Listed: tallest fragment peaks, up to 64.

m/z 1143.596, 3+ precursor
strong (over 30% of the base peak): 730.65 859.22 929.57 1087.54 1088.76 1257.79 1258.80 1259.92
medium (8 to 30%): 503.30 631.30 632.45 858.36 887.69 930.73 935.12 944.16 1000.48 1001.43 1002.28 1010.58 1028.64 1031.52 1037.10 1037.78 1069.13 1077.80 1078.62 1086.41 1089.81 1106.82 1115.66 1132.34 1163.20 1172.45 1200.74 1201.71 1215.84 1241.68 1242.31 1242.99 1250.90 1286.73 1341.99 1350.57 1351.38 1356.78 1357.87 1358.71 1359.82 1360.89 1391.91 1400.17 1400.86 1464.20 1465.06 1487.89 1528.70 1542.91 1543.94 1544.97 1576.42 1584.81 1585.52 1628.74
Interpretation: SENVK[TMT6plex]DEITIEGNDIDAVGLSAAQVQQISR
Probability correct: 0.99
Lower-ranked matches: none
Intensity explained: 51%
Bonds covered: 15 of 29
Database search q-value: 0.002
Protein: 60S ribosomal protein L9 (PAPYR_7380, A0ABQ8UD58)
Species: Paratrimastix pyriformis
Neutral mass: 3427.766 Da
Order not shown by the fragments: S1-E7, I8-E11, G12-D14, Q24-V25, Q27-I28, S29-R30
Fragment annotation: 503.30 (y4); 631.30 (y5); 632.45 (y5 13C); 858.36 (y7); 887.69 (b14++); 929.57 (y8); 930.73 (y8 13C); 935.12 (b15-H2O++); 944.16 (b15++); 1000.48 (y9); 1001.43 (b16++); 1031.52 (b7); 1037.10 (b17++); 1086.41 (b18++); 1087.54 (y10); 1200.74 (y11); 1241.68 (b22-H2O++); 1250.90 (b22++); 1257.79 (y12); 1258.80 (y12 13C); 1356.78 (y13); 1400.17 (b25++); 1464.20 (b26++); 1487.89 (b11); 1542.91 (y15); 1584.81 (b28++)

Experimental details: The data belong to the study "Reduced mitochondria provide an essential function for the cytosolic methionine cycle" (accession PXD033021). The biological source of the sample is Paratrimastix pyriformis. Sample details: material: cells; tmt channels: differential centrifugation subcellular fractions (LOPIT). Peptides were produced with trypsin as the protease. The instrument was Orbitrap Fusion, and the fragmentation method was CID. MS2 resolution: low (0.5 m/z tolerance).